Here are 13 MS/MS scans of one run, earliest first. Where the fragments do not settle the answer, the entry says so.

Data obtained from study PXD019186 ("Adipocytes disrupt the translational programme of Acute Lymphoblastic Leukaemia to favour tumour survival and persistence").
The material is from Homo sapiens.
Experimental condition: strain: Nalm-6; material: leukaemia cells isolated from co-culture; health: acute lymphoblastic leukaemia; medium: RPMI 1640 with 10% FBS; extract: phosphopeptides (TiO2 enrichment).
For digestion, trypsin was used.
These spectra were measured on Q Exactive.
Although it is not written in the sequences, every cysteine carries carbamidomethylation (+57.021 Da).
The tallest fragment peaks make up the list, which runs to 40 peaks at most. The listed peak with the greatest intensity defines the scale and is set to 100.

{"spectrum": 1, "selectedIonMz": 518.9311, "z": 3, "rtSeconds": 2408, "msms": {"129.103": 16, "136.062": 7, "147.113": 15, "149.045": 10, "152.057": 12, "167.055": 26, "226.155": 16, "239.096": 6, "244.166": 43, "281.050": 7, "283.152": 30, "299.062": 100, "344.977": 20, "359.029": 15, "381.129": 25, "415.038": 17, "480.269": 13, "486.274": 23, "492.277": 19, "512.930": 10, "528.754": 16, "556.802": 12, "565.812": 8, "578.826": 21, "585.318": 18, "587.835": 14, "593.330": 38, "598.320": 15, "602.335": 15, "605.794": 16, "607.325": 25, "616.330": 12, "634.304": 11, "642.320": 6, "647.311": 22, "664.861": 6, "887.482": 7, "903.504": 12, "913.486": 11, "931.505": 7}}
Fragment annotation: y2 = 244.166, b3-H3PO4 = 283.152, b3 = 381.129, b12-H3PO4 2+ = 607.325, precursor-H3PO4 3+ = 486.274, b12-H2O 2+ = 647.311, y11-H2O 2+ = 578.826, y1-H2O = 129.103, b9 2+ = 528.754, y2-H2O = 226.155, b11 2+ = 605.794, y1 = 147.113, y11 2+ = 587.835, b11-H3PO4 2+ = 556.802, precursor-H2O 3+ = 512.930
Ranked matches:
1. GRS(ph)PPERPVPGTPK (prob. 0.90)

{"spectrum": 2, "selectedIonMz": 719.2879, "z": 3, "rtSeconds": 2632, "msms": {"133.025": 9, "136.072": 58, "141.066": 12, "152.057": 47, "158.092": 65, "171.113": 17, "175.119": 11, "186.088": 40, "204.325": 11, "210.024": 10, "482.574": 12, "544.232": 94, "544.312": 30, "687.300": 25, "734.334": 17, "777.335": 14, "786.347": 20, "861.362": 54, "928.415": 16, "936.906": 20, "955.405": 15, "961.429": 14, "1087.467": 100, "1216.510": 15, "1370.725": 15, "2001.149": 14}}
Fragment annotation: y9 = 1087.467, y9 2+ = 544.232, a2 = 158.092, y7 = 861.362, b2 = 186.088, y5 = 687.300, y16-H3PO4 2+ = 936.906, y10 = 1216.510, y13 2+ = 777.335, y1 = 175.119
Ranked matches:
1. NAYS(ph)SSHLEPESSSQHCR (prob. 0.40)
2. NAYSS(ph)SHLEPESSSQHCR (prob. 0.40)
3. NAYSSS(ph)HLEPESSSQHCR (prob. 0.05)

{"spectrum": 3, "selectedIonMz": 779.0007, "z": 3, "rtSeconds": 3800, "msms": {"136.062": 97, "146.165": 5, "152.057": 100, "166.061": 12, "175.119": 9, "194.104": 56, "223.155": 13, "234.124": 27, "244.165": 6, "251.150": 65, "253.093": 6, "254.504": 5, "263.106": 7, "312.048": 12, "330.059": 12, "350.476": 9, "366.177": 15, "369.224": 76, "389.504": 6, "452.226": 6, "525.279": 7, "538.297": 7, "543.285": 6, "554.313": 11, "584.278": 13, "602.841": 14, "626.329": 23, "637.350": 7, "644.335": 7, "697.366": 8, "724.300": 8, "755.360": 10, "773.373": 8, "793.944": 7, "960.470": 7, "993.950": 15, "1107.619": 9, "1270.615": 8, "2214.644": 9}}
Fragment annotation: y3 = 369.224, b2 = 251.150, b5 = 626.329, b3 = 366.177, a2 = 223.155, y7-H2O = 755.360, y1 = 175.119, b6 = 697.366, y7 = 773.373, y6 = 644.335, y5-H2O = 525.279, y5 = 543.285, b8-H3PO4 2+ = 452.226
Ranked matches:
1. LHDFLAHS(ph)SEESEETSSPPR (prob. 0.60)
2. LHDFLAHSSEES(ph)EETSSPPR (prob. 0.20)
3. LHDFLAHSS(ph)EESEETSSPPR (prob. 0.10)
4. LHDFLAHSSEESEETSS(ph)PPR (prob. 0.05)

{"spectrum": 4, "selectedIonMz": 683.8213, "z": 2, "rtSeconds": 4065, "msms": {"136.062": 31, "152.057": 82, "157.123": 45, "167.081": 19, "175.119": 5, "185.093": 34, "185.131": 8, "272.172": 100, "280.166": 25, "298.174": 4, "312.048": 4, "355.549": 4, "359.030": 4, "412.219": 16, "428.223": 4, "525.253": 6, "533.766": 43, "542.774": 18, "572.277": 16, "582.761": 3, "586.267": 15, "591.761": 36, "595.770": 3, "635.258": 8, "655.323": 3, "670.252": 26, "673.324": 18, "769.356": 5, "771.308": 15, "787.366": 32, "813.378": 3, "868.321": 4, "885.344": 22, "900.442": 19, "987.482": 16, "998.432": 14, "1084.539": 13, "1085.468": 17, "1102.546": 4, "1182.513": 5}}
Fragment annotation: y2 = 272.172, y11 2+ = 591.761, internal PS = 185.093, y8-H3PO4 = 787.366, y6 = 670.252, internal LPS-H2O = 280.166, y8 = 885.344, internal PS-H2O = 167.081, y9-H3PO4 = 900.442, y11-H3PO4 2+ = 542.774, y7-H3PO4 = 673.324, y10 = 1085.468, internal PSLN = 412.219, y6-H3PO4 = 572.277, y10-H3PO4 = 987.482, y7 = 771.308, y9 = 998.432, y11-H3PO4 = 1084.539, b2 = 185.131, y11 = 1182.513, y1 = 175.119, y8-NH3 = 868.321, internal LPS = 298.174, y4-H3PO4 = 428.223, y11-H2O 2+ = 582.761
Ranked matches:
1. ALPSLNTGSSS(ph)PR (prob. 0.90)
2. ALPSLNTGSS(ph)SPR (prob. 0.05)

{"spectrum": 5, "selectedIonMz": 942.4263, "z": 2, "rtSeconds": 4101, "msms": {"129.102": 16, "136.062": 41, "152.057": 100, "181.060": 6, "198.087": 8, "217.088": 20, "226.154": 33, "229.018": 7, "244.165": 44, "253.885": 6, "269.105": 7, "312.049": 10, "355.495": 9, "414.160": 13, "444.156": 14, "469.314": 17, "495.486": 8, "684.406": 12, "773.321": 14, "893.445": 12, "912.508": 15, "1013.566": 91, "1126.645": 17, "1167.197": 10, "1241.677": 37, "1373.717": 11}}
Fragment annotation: y9 = 1013.566, y2 = 244.165, y11 = 1241.677, y2-H2O = 226.154, y4 = 469.314, y10 = 1126.645, y1-H2O = 129.102, y8 = 912.508, b7-H3PO4 = 773.321, b4-H3PO4 = 414.160, precursor-H3PO4 2+ = 893.445, y6 = 684.406
Ranked matches:
1. SES(ph)QMDITDINTPKPK (prob. 0.80)
2. S(ph)ESQMDITDINTPKPK (prob. 0.20)

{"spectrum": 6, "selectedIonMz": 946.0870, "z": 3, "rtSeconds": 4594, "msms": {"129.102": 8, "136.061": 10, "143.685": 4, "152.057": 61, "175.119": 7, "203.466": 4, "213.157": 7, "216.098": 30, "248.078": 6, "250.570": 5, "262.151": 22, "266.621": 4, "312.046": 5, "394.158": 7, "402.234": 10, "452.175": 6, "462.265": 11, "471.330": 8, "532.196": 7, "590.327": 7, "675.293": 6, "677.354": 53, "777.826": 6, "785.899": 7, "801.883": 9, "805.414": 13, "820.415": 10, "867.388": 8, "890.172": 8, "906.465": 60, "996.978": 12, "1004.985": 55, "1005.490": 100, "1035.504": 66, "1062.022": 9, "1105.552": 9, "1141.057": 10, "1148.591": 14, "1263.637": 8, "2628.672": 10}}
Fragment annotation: y9 = 1035.504, y8 = 906.465, y6 = 677.354, b2 = 216.098, y2 = 262.151, y10 = 1148.591, y7 = 805.414, y4 = 462.265, y15-H3PO4 2+ = 801.883, y5 = 590.327, y1 = 175.119, b7 = 675.293
Ranked matches:
1. SQSSEGVSSLSSS(ph)PSNSLETQSQSLSR (prob. 0.50)
2. SQSSEGVSSLSSSPS(ph)NSLETQSQSLSR (prob. 0.10)
3. SQSSEGVSSLSSSPSNS(ph)LETQSQSLSR (prob. 0.10)

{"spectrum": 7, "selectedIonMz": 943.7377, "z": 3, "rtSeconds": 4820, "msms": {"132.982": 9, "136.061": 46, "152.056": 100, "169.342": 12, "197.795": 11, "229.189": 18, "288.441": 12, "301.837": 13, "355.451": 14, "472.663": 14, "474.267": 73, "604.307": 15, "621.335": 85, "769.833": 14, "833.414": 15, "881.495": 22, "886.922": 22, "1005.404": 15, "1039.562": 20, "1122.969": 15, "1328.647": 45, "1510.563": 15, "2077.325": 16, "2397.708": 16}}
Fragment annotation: y5 = 621.335, y4 = 474.267, y12 = 1328.647, y7 = 881.495, y9 = 1039.562, y5-NH3 = 604.307
Ranked matches:
1. QGSRES(ph)TDGSTNSNSSDGTFIFPTTR (prob. 0.10)
2. QGS(ph)RESTDGSTNSNSSDGTFIFPTTR (prob. 0.10)
3. QGSRESTDGS(ph)TNSNSSDGTFIFPTTR (prob. 0.10)
4. QGSREST(ph)DGSTNSNSSDGTFIFPTTR (prob. 0.05)

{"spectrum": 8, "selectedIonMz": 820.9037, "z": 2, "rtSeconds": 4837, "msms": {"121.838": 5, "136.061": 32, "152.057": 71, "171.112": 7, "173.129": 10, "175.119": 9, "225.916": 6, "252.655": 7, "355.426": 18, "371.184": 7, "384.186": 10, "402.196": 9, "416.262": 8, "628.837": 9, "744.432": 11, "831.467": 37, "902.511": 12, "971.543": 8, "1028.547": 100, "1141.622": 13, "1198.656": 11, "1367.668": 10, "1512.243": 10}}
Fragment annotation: y11-H3PO4 = 1028.547, y8 = 831.467, y12-H3PO4 = 1141.622, y9 = 902.511, y7 = 744.432, y13-H3PO4 = 1198.656, b5-H2O = 384.186, y1 = 175.119, b5 = 402.196, y4 = 416.262, b2 = 171.112
Ranked matches:
1. LGSSGLGS(ph)ASSIQAAVR (prob. 0.99)

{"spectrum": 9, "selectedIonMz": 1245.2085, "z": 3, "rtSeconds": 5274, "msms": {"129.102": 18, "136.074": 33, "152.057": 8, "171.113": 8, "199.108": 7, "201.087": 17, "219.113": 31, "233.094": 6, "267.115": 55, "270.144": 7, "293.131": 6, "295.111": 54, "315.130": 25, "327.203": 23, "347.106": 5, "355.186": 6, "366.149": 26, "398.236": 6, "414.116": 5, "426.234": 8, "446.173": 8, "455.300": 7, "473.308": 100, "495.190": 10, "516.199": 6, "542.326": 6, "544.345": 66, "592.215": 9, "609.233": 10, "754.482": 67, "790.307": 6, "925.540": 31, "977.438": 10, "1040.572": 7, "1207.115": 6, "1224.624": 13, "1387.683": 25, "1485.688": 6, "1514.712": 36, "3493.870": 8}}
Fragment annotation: y4 = 473.308, y7 = 754.482, y5 = 544.345, a2 = 267.115, b2 = 295.111, imm(Y) = 136.074, y9 = 925.540, b3 = 366.149, y13-H3PO4 = 1387.683, internal AEN = 315.130, internal VVQ = 327.203, y1-H2O = 129.102, internal AE = 201.087, y12-H3PO4 = 1224.624, b4 = 495.190, b5 = 609.233, internal PTAGV = 426.234, internal MAEN = 446.173, internal PT-CO = 171.113, internal PT = 199.108, y4-H2O = 455.300, internal PTA = 270.144, y10 = 1040.572, b7-NH3 = 790.307, internal APTK = 398.236
Ranked matches:
1. YMAENPTAGVVQEEEEDNLEYDS(ph)DGNPIAPTKK (prob. 0.90)

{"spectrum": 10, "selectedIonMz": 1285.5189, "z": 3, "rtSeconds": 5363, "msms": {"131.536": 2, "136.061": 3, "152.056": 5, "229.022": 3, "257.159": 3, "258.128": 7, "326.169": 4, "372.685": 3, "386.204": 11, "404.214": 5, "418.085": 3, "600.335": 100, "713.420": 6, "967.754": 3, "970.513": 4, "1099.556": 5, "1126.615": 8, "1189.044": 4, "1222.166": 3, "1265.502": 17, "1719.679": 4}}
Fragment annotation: y5 = 600.335, b11 = 1265.502, y3-H2O = 386.204, y6 = 713.420, y9 = 1099.556, y3 = 404.214, y8 = 970.513, internal PVE = 326.169, y2-H2O = 257.159
Ranked matches:
1. NGFPHPEPDCNPS(ph)EAASEESNS(ph)EIEQEIPVEQK (prob. 0.10)
2. NGFPHPEPDCNPSEAASEES(ph)NS(ph)EIEQEIPVEQK (prob. 0.10)
3. NGFPHPEPDCNPSEAAS(ph)EESNS(ph)EIEQEIPVEQK (prob. 0.10)
4. NGFPHPEPDCNPS(ph)EAASEES(ph)NSEIEQEIPVEQK (prob. 0.10)

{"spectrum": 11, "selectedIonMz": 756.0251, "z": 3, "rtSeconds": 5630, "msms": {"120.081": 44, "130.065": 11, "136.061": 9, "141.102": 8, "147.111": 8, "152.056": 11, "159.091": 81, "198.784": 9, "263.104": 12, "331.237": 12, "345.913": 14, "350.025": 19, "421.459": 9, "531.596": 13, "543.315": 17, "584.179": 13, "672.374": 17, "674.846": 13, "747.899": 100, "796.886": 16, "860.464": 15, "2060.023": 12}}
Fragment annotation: y14-H3PO4 2+ = 747.899, imm(W) = 159.091, imm(F) = 120.081, y5 = 543.315, internal PPTTFK = 672.374, y14 2+ = 796.886, y17-H3PO4 2+ = 860.464, b2 = 263.104, y3 = 331.237, y1 = 147.111
Ranked matches:
1. FDWGPAPPTTFKPNS(ph)PDLAK (prob. 0.80)
2. FDWGPAPPTT(ph)FKPNSPDLAK (prob. 0.05)

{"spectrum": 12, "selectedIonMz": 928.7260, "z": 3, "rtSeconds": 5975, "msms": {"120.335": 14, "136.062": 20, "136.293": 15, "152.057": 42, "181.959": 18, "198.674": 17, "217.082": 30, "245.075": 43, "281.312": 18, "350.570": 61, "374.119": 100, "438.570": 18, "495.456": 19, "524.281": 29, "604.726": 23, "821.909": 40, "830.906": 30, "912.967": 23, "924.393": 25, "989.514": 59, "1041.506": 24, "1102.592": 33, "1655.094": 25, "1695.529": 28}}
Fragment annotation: b3 = 374.119, y8 = 989.514, b2 = 245.075, y9 = 1102.592, a2 = 217.082, y15-H3PO4 2+ = 830.906, y4 = 524.281
Ranked matches:
1. DEEVS(ph)SADISSSS(ph)EVISQHLVSYR (prob. 0.10)
2. DEEVS(ph)SADISS(ph)SSEVISQHLVSYR (prob. 0.10)
3. DEEVSS(ph)ADISSSS(ph)EVISQHLVSYR (prob. 0.10)
4. DEEVS(ph)SADIS(ph)SSSEVISQHLVSYR (prob. 0.10)

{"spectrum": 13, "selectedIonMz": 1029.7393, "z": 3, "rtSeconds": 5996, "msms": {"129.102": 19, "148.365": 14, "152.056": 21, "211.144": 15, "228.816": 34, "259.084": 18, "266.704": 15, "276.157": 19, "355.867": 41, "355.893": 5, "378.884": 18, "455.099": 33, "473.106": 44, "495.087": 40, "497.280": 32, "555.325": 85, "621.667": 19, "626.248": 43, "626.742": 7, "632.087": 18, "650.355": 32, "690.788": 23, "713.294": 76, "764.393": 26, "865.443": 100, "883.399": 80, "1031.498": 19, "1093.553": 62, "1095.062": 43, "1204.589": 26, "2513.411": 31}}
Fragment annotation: y7 = 865.443, b8 = 883.399, b6 = 713.294, y9 = 1093.553, y5 = 650.355, y6 = 764.393, y2 = 276.157, y1-H2O = 129.102, b11 2+ = 626.742
Ranked matches:
1. M(ox)ADHLEGLSS(ph)DDEET(ph)STDITNFNLEK (prob. 0.25)
2. M(ox)ADHLEGLS(ph)SDDEET(ph)STDITNFNLEK (prob. 0.20)
3. M(ox)ADHLEGLS(ph)S(ph)DDEETSTDITNFNLEK (prob. 0.15)
4. M(ox)ADHLEGLSS(ph)DDEETS(ph)TDITNFNLEK (prob. 0.10)